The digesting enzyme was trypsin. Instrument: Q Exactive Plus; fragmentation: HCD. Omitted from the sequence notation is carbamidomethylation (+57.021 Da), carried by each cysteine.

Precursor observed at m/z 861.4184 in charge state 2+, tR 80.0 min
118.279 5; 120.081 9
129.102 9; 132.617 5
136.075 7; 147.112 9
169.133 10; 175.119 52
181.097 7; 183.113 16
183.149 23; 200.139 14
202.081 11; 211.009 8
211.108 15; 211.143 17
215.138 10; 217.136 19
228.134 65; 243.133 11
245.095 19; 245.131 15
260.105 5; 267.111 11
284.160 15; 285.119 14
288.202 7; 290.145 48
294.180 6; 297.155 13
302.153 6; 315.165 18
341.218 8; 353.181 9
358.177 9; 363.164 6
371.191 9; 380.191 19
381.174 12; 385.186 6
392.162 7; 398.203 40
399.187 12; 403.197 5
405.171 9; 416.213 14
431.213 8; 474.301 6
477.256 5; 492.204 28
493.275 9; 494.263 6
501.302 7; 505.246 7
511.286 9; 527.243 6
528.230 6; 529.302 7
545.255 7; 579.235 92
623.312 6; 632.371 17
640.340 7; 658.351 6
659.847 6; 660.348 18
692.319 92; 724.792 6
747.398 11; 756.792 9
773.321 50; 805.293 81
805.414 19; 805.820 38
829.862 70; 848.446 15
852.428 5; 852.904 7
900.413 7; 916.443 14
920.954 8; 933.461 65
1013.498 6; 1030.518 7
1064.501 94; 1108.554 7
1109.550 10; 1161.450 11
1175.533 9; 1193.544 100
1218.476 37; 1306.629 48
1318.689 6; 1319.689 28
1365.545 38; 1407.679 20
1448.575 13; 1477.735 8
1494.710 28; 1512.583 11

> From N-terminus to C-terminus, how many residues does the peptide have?
15 residues.

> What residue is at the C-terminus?
It is arginine (R).

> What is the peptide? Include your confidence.
LNSTLEMQILSSDDR [high]

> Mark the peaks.
175.119 -> y1, 200.139 -> a2, 202.081 -> NS internal, 211.108 -> b2-17, 215.138 -> TL internal, 228.134 -> b2, 243.133 -> LE internal, 260.105 -> MQ internal, 290.145 -> y2, 297.155 -> b3-18, 315.165 -> b3, 398.203 -> b4-18, 399.187 -> b4-17, 405.171 -> y3, 416.213 -> b4, 431.213 -> STLE internal, 492.204 -> y4, 501.302 -> a5, 511.286 -> b5-18, 529.302 -> b5, 579.235 -> y5, 692.319 -> y6, 852.904 -> precursor-17^2, 900.413 -> b8-17, 916.443 -> y8-17, 933.461 -> y8, 1013.498 -> b9-17, 1030.518 -> b9, 1064.501 -> y9, 1175.533 -> y10-18, 1193.544 -> y10, 1306.629 -> y11, 1407.679 -> y12, 1494.710 -> y13
Another precursor seems to contribute: IMGTPIEGEQLYLEK/2 at m/z 860.95, with 147.112 -> y1, 245.131 -> b2, 302.153 -> b3, 403.197 -> b4, 1108.554 -> y9, 1318.689 -> y11